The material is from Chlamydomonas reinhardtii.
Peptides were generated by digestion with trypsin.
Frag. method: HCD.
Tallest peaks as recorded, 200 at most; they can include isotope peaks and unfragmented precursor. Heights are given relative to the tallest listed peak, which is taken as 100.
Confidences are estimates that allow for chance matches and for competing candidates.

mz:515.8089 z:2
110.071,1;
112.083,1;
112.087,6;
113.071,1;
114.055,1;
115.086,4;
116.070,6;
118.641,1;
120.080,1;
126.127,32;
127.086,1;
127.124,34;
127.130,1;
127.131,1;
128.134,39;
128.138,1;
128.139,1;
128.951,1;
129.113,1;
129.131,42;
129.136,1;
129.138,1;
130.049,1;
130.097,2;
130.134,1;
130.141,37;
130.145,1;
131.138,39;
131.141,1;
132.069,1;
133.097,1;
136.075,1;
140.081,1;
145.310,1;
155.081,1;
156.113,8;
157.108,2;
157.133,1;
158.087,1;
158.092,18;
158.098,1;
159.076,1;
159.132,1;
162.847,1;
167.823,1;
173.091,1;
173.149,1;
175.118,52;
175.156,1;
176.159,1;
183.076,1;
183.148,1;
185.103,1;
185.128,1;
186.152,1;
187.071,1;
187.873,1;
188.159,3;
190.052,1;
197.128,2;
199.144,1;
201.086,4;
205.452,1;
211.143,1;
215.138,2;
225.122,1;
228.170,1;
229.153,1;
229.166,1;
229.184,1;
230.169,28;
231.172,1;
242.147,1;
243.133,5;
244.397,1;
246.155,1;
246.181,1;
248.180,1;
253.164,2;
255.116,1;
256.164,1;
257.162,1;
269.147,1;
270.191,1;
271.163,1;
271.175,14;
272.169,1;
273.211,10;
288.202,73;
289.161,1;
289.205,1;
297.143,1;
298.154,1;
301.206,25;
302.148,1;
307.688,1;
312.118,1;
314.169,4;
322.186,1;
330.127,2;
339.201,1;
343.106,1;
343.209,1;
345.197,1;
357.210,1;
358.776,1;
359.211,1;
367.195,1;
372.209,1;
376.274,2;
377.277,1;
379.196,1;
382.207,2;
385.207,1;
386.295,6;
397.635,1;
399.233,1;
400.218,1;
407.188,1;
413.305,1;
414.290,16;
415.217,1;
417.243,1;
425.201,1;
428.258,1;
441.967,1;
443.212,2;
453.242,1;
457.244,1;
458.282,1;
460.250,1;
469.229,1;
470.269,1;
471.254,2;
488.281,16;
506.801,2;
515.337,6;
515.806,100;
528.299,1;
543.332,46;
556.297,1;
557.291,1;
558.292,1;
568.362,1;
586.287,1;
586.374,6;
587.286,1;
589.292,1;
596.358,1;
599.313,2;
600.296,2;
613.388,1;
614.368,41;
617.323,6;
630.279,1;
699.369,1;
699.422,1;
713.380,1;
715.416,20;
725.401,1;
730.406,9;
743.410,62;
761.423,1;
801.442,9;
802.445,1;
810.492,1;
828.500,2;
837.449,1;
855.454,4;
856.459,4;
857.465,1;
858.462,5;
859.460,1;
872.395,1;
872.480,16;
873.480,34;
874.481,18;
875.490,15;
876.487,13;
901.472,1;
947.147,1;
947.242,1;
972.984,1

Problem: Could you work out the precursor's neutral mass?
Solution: 1029.603 Da, i.e. (m/z − 1.00728) × 2.

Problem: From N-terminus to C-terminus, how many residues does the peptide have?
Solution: It contains 7 residues.

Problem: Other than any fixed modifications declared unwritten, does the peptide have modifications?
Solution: Yes, as follows: a TMT 6/10/11-plex tag on the N-terminus.

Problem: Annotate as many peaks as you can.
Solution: immonium R-NH3 = 112.087; reporter ion = 126.127; reporter ion = 127.124; reporter ion = 127.130; reporter ion = 127.131; reporter ion = 128.134; reporter ion = 128.138; reporter ion = 128.139; immonium R = 129.113; reporter ion = 129.131; reporter ion = 129.136; reporter ion = 129.138; reporter ion = 130.134; reporter ion = 130.141; reporter ion = 130.145; reporter ion = 131.138; reporter ion = 131.141; y1-H2O = 157.108; y1-NH3 = 158.092; internal EA-CO = 173.091; y1 = 175.118; internal EA-H2O = 183.076; internal EA = 201.086; internal IE-CO = 215.138; internal IE-H2O = 225.122; whole tag = 230.169; whole tag 13C = 231.172; internal IE = 243.133; y2-H2O = 270.191; y2-NH3 = 271.175; a1 = 273.211; y2 = 288.202; y2 13C = 289.205; b1 = 301.206; internal EAE-H2O = 312.118; internal IEA = 314.169; internal EAE = 330.127; a2 = 386.295; y3-H2O = 399.233; y3-NH3 = 400.218; b2 = 414.290; y3 = 417.243; internal IEAE = 443.212; y4-H2O = 470.269; y4-NH3 = 471.254; y4 = 488.281; parent-H2O²⁺ = 506.801; parent²⁺ = 515.806; b3 = 543.332; a4 = 586.374; b4-H2O = 596.358; y5-H2O = 599.313; y5-NH3 = 600.296; b4 = 614.368; y5 = 617.323; y6-NH3 = 713.380; a5 = 715.416; b5-H2O = 725.401; y6 = 730.406; b5 = 743.410

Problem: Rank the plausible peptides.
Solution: {"(+229.16)-AIEAELR": "98%"}